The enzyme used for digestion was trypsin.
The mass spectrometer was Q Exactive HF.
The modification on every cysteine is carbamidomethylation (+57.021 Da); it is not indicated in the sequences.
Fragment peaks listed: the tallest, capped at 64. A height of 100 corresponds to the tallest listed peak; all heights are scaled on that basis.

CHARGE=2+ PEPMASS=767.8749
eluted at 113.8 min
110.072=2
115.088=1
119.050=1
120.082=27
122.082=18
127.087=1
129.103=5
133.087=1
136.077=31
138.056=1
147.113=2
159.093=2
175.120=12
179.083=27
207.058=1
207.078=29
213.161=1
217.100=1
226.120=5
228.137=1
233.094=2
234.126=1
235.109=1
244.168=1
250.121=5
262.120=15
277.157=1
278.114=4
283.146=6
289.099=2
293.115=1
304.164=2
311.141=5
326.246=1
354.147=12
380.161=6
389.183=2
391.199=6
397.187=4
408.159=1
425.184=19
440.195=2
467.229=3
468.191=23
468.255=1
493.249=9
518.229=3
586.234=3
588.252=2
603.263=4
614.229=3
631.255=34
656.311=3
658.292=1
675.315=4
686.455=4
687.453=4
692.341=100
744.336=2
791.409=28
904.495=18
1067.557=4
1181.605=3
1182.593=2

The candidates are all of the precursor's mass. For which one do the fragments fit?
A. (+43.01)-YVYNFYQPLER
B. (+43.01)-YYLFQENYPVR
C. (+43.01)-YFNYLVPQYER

C, (+43.01)-YFNYLVPQYER. The b and y ions that match come to 3 for A, 2 for B and 13 for C.

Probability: 0.90
Matched peaks:
692.341  y5
631.255  b4
136.077  imm Y
207.078  b1
791.409  y6
179.083  a1
120.082  imm F
468.191  b3
425.184  FNY internal
904.495  y7
262.120  FN internal
354.147  b2
175.120  y1
391.199  NYL internal
250.121  NY-CO internal
226.120  PQ internal
675.315  y5-NH3
278.114  NY internal
1067.557  y8
603.263  a4
467.229  y3
1181.605  y9
614.229  b4-NH3
518.229  PQYE internal
744.336  b5
304.164  y2
440.195  a3
389.183  PQY internal
293.115  YE internal
277.157  YL internal
234.126  FN-CO internal
213.161  LV internal